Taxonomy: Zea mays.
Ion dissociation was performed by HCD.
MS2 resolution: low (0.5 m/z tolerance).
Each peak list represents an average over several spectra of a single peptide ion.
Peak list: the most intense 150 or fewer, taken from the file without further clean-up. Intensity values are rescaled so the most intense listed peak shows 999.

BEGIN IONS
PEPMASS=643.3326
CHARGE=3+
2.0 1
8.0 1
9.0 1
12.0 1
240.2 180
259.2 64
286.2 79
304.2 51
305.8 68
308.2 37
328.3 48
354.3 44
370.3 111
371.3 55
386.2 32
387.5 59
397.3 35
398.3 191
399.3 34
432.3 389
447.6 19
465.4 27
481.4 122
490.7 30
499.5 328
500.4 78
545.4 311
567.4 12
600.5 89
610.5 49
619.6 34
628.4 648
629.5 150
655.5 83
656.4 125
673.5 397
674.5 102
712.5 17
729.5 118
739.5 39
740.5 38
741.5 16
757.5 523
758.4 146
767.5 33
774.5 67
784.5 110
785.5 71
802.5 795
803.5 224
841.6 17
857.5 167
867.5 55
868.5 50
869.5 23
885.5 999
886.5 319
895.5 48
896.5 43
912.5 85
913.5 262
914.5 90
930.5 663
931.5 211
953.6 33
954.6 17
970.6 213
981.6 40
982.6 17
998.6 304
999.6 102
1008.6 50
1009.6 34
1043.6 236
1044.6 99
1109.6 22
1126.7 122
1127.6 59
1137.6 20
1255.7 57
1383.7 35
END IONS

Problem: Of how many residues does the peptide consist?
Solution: Its length is 16 residues.

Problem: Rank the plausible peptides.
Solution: RAGLTEEQLQEQIEQR
P(correct): 0.99

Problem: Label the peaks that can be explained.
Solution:
y2-NH3: 286.2
a4 or b7-H2O(2+): 370.3
b4: 398.3
b4+i: 399.3
y3: 432.3
b5-H2O: 481.4
b5: 499.5
b5+i: 500.4
y4: 545.4
a6: 600.5
b6-H2O: 610.5
b6 or b11(2+): 628.4
y5-H2O: 655.5
y5-NH3: 656.4
y5: 673.5
y5+i: 674.5
a7: 729.5
b7-H2O: 739.5
b7: 757.5
b7+i: 758.4
y6-H2O: 784.5
y6: 802.5
y6+i: 803.5
a8: 857.5
b8-H2O: 867.5
b8: 885.5
y7-H2O: 912.5
y7-NH3: 913.5
y7-NH3+i: 914.5
y7: 930.5
y7+i: 931.5
a9: 970.6
b9-NH3: 981.6
b9-NH3+i: 982.6
b9: 998.6
b9+i: 999.6
y8: 1043.6
y8+i: 1044.6
b10-NH3: 1109.6
b10: 1126.7
b10+i: 1127.6
b11: 1255.7
b12: 1383.7

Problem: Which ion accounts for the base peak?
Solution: The signal at m/z 885.5 corresponds to b8, namely the first 8 residues (RAGLTEEQ), charge 1+.

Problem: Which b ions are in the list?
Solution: b4, b5, b7, b8, b9, b10, b11 and b12.

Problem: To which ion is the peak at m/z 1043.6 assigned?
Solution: m/z 1043.6 is labelled y8, which refers to the last 8 residues (LQEQIEQR), charge 1+.

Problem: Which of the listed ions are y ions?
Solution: y3, y4, y5, y6, y7 and y8.